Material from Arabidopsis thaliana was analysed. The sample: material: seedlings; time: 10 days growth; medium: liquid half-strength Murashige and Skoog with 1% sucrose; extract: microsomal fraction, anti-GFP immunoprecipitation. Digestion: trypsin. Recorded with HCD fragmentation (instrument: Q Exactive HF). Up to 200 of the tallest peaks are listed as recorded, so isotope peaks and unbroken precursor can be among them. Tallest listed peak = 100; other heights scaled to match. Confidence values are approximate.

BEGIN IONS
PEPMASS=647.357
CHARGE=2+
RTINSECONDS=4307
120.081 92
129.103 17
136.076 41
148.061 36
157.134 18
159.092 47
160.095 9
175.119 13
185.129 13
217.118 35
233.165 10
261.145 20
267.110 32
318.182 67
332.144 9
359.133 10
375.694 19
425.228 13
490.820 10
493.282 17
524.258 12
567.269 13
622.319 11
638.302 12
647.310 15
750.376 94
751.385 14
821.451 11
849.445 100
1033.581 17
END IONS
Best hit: HEIIEQVLAIE [high, 99%]
Molecular formula: C58H96N14O19 | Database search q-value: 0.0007 | Protein's organism: Arabidopsis thaliana | Specificity: one end was not made by the enzyme
What each peak is:
148.061 y1+
157.134 internal-LA-CO
185.129 internal-LA
261.145 y2+
267.110 b2+
375.694 b6++
425.228 b7++
493.282 b4+
622.319 b5+
750.376 b6+
751.385 b6+ 13C
821.451 a7+
849.445 b7+
1033.581 b9+